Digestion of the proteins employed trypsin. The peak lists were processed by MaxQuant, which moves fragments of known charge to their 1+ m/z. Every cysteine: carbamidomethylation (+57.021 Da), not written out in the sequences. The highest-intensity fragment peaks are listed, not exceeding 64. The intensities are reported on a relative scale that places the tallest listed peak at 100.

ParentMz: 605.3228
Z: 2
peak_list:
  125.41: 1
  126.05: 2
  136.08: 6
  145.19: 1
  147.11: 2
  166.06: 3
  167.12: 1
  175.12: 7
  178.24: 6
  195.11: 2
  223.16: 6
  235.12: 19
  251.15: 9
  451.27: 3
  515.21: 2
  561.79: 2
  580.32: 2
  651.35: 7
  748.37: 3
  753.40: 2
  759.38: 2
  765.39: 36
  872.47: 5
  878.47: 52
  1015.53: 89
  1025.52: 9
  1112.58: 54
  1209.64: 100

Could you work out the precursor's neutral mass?
1208.631 Da, where the mass equals 2 times (m/z − 1.00728).

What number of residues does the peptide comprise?
Residues: 10.

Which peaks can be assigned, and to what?
Imm-Y (136.08), a2 (167.12), y1 (175.12), b2 (195.11), HL-CO internal (223.16), PH internal (235.12), HL internal (251.15), y3 (451.27), y4 (580.32), y5 (651.35), y6-NH3 (748.37), b7 (759.38), y6 (765.39), b8 (872.47), y7 (878.47), y8 (1015.53), y9 (1112.58), parent (1209.64)

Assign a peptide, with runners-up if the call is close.
  PPHLNAEIYR | 99%

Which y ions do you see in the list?
y1, y3, y4, y5, y6, y7, y8 and y9.

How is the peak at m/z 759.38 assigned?
For m/z 759.38, the assignment is b7: the first 7 residues (PPHLNAE), charge 1+.

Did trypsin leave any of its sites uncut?
Missed sites: 0.